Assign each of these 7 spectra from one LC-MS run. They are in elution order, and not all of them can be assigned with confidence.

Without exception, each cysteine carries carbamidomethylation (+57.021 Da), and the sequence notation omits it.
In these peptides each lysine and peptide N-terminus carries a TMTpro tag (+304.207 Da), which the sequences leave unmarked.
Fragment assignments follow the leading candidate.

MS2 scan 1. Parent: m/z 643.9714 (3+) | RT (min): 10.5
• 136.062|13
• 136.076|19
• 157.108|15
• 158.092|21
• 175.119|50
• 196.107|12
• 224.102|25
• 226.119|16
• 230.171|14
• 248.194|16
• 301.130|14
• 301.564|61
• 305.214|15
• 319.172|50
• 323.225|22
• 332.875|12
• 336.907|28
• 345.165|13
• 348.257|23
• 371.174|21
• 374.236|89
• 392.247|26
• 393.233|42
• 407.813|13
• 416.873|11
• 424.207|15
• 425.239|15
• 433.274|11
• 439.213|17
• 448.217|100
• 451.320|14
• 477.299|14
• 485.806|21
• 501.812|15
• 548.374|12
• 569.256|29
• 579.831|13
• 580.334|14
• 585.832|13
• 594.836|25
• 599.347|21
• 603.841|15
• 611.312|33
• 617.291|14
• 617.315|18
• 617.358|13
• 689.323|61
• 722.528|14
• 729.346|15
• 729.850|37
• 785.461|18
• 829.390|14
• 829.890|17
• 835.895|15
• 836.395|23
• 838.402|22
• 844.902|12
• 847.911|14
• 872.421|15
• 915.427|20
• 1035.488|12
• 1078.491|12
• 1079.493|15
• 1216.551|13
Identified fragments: y1 175.119, y3 319.172, y4 448.217, y7 689.323, y7^2 345.165, y13^2 729.346, y1-H2O 157.108, y1-NH3 158.092, y9-NH3 915.427, y10-NH3 1078.491, b3-H3PO4 599.347, immonium Y 136.076, tag ion 305.214, y13^2 13C 729.850, y10-NH3 13C 1079.493
Suggested sequence: S[+79.9663]PQHYSRPGSESGR selected as M+1 [probable]
Theoretical neutral mass: 1927.8862 Da
Stretches of unproven order: P2-R7, P8-S10, S12-G13

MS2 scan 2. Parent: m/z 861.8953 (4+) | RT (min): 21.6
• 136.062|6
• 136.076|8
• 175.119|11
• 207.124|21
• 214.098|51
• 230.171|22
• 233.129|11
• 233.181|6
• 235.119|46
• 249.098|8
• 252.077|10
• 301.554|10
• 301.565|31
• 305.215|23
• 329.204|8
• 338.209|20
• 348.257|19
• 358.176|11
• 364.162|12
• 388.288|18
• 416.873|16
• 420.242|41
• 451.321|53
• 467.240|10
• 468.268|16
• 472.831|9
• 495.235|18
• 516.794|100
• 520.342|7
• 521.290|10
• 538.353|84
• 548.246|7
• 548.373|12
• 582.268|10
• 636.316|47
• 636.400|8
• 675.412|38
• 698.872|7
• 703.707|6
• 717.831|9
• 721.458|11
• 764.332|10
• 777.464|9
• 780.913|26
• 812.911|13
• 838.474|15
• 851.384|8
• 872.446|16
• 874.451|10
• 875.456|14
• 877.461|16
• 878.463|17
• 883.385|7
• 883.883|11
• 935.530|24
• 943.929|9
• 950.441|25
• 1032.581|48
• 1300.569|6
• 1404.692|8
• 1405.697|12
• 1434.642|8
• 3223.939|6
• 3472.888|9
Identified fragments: y1 451.321, y2 538.353, y3 675.412, y3^2 338.209, y4 838.474, y5 935.530, y5^2 468.268, y6 1032.581, y6^2 516.794, b1 420.242, b2 521.290, b3 636.316, y2-H2O 520.342, y3-H2O^2 329.204, b7-H3PO4 950.441, b14-H3PO4^2 883.385, int. PH-CO 207.124, int. PH 235.119, int. PPY 358.176, int. PHE 364.162, int. PPYH 495.235, int. PSPHE 548.246, int. PPYHS 582.268, immonium Y 136.076, tag ion 305.215, b14-H3PO4^2 13C 883.883
Suggested sequence: DTDSTGS[+79.9663]PDRDGM[+15.9949]QPSPHEPPYHSK selected as M+2 [uncertain]; DTDS[+79.9663]TGSPDRDGM[+15.9949]QPSPHEPPYHSK selected as M+2 [outside chance]; DTDST[+79.9663]GSPDRDGM[+15.9949]QPSPHEPPYHSK selected as M+2 [outside chance]
These differ only in where the modification sits.

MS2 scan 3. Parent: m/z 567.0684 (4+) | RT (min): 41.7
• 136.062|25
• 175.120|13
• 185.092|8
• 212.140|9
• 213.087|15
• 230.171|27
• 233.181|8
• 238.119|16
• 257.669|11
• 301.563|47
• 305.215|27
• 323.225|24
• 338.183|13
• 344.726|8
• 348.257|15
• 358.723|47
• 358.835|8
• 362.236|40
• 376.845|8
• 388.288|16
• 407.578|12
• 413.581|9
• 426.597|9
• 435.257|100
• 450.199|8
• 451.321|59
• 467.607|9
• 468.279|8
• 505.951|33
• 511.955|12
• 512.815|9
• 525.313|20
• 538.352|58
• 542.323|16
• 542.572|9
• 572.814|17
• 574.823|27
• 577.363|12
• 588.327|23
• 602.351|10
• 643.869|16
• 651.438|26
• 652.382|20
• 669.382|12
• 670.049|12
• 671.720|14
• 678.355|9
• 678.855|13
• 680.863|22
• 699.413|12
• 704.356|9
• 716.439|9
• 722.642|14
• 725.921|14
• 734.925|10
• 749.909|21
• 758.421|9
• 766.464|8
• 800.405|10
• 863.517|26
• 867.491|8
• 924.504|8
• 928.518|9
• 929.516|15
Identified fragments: y1 451.321, y2 538.352, y3 651.438, y4 766.464, y5 863.517, b1 362.236, b4 716.439, b4^2 358.723, b9^3 407.578, y11-H3PO4^2 725.921, b4-NH3 699.413, b7-NH3^2 525.313, b9-NH3^2 602.351, b10-H3PO4^2 652.382, b12-H3PO4^2 758.421, precursor-H3PO4^4 542.323, tag ion 305.215, precursor-H3PO4^4 13C 542.572
Suggested sequence: GPTRPPRPGT[+79.9663]PDLSK selected as M+1 [secure]
Theoretical neutral mass: 2263.2335 Da
Stretches of unproven order: P2-R4, P5-G9

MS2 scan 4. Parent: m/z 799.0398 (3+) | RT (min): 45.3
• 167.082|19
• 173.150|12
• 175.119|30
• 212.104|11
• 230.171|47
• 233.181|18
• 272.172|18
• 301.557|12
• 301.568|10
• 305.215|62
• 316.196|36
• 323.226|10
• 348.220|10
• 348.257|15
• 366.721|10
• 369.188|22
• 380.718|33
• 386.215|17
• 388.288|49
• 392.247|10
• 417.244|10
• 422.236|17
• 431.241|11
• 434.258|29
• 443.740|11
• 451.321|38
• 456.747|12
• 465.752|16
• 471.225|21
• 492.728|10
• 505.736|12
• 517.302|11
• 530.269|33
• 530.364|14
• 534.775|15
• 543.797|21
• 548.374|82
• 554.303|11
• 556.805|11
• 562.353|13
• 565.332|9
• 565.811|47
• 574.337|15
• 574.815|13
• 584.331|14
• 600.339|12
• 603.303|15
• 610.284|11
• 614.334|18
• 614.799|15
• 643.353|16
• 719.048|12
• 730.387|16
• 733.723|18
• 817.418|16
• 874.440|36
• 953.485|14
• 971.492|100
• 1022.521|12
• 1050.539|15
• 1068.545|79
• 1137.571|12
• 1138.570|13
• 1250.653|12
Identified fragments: y1 175.119, y3 386.215, y5 530.269, y6 643.353, y7 730.387, y8 817.418, y9 874.440, y10 971.492, y11 1068.545, y11^2 534.775, y3-NH3 369.188, y10-H2O 953.485, y11-H2O 1050.539, y12-H3PO4 1137.571, y13-H3PO4 1250.653, b3-H3PO4^2 316.196, b4-H3PO4^2 380.718, b5-H3PO4^2 431.241, b5-H2O^2 471.225, b8-H3PO4^2 614.799, int. PN 212.104, tag ion 305.215, y12-H3PO4 13C 1138.570
Suggested sequence: RTS[+79.9663]ETSIS[+79.9663]PPGSSIGSPNR selected as M+1 [favoured]; RT[+79.9663]SETSIS[+79.9663]PPGSSIGSPNR selected as M+1 [outside chance]
These differ only in where the modification sits.

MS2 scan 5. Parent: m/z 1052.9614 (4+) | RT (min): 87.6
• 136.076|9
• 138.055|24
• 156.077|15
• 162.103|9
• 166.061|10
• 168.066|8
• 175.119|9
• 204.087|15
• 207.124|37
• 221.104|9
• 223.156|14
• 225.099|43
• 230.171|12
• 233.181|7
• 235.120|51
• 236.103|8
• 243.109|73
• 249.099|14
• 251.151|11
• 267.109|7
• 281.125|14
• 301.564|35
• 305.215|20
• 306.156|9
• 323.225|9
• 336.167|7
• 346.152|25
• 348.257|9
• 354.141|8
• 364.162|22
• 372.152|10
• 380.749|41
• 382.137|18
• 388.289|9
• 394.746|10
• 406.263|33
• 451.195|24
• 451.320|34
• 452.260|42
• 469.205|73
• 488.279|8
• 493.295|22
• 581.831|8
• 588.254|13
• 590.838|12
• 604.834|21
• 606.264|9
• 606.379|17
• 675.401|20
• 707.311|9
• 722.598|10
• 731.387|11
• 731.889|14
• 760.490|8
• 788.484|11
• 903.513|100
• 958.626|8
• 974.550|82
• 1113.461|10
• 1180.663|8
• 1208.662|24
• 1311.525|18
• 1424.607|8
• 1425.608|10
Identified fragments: y2 243.109, y3 372.152, y4 469.205, y5 606.264, y6 707.311, y9 1113.461, b1 406.263, b2 493.295, b3 606.379, y2-H2O 225.099, y3-H2O 354.141, y4-H2O 451.195, y5-H2O 588.254, y11-CH4SO 1311.525, y12-CH4SO 1424.607, b4-H3PO4 675.401, b5-H3PO4 788.484, b6-H3PO4 903.513, b7-H3PO4 974.550, b9-H3PO4 1208.662, b9-H3PO4^2 604.834, int. PH-CO 207.124, int. LH-CO 223.156, int. PH 235.120, int. EH-H2O 249.099, int. LH 251.151, int. EH 267.109, int. APH 306.156, int. THP 336.167, int. HPE-H2O 346.152, int. HPE 364.162, immonium Y 136.076, tag ion 305.215, y12-CH4SO 13C 1425.608
Suggested sequence: TSLS[+79.9663]LDAPHPSS[+79.9663]PNSDNVGQLHIM[+15.9949]DYNETHPEHS selected as M+2 [uncertain]; TSLS[+79.9663]LDAPHPS[+79.9663]SPNSDNVGQLHIM[+15.9949]DYNETHPEHS selected as M+2 [outside chance]; TSLS[+79.9663]LDAPHPSSPNS[+79.9663]DNVGQLHIM[+15.9949]DYNETHPEHS selected as M+2 [outside chance]
These differ only in where the modification sits.

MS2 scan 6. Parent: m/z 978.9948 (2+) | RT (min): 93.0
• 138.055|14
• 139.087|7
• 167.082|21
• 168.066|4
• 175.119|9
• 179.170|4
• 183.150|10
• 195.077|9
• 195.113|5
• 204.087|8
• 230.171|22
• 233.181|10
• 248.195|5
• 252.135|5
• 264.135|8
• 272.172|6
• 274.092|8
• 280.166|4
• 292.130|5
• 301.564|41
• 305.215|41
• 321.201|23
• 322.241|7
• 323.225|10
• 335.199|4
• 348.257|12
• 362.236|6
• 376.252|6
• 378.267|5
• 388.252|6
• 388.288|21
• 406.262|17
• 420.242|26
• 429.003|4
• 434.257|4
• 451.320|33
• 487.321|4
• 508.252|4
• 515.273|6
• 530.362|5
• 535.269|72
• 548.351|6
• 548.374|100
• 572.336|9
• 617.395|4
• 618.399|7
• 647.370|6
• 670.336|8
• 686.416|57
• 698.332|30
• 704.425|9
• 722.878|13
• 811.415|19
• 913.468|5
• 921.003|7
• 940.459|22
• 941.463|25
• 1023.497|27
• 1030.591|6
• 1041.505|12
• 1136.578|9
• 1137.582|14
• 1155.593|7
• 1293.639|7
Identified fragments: y1 451.320, y2 548.374, b1 420.242, b2 535.269, b3 698.332, b4 811.415, b5 940.459, b6 1041.505, y2-H2O 530.362, y3-H3PO4 617.395, y4-H3PO4 704.425, b6-H2O 1023.497, b7-H2O 1136.578, a3 670.336, tag ion 305.215, y3-H3PO4 13C 618.399, b5 13C 941.463, b7-H2O 13C 1137.582
Suggested sequence: DDYLETLSS[+79.9663]PK selected as M+1 [probable]; DDYLETLS[+79.9663]SPK selected as M+1 [outside chance]
These differ only in where the modification sits.
Theoretical neutral mass: 1954.9786 Da
Stretches of unproven order: L7-S9

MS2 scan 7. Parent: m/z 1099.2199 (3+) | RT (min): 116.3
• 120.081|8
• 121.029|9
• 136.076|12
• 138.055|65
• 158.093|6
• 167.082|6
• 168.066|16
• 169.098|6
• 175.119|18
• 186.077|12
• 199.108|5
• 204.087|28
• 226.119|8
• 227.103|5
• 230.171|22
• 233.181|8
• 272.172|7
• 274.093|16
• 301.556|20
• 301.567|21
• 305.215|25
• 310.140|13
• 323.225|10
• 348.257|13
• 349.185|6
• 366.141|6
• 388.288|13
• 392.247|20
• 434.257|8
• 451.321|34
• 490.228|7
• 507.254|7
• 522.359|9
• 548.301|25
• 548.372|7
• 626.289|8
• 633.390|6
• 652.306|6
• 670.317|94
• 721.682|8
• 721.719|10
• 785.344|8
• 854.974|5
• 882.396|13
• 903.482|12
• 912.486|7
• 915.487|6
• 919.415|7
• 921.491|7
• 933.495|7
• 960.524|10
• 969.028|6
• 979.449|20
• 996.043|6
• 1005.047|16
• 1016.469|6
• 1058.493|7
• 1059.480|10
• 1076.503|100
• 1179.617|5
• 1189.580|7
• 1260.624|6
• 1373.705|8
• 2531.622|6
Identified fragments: y1 175.119, y3 349.185, y5 507.254, y6 670.317, y7 785.344, y8 882.396, y9 979.449, y9^2 490.228, y10 1076.503, y11 1189.580, y12 1260.624, y13 1373.705, b1 392.247, y1-NH3 158.093, y6-H2O 652.306, y10-H2O 1058.493, y10-NH3 1059.480, b3-H3PO4 548.301, b7-H3PO4 933.495, b11-H3PO4^2 854.974, b12-H3PO4^2 912.486, b13-H3PO4^2 969.028, int. PPD 310.140, immonium Y 136.076, tag ion 305.215
Suggested sequence: SSS[+79.9663]TGNLLDKDDLALPPPDYGTSSR selected as M+1 [uncertain]; SS[+79.9663]STGNLLDKDDLALPPPDYGTSSR selected as M+1 [outside chance]; SSST[+79.9663]GNLLDKDDLALPPPDYGTSSR selected as M+1 [outside chance]
These differ only in where the modification sits.

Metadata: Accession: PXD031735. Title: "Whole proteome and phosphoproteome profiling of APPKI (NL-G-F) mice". Source species: Mus musculus. Brain proteome and phosphoproteome of APP knock-in (NL-G-F) mice were profiled with TMT labelling and compared with wild type controls to understand molecular changes in amyloid pathology. The sample: material: brain. Digested with trypsin. Data were collected with HCD fragmentation on Q Exactive HF.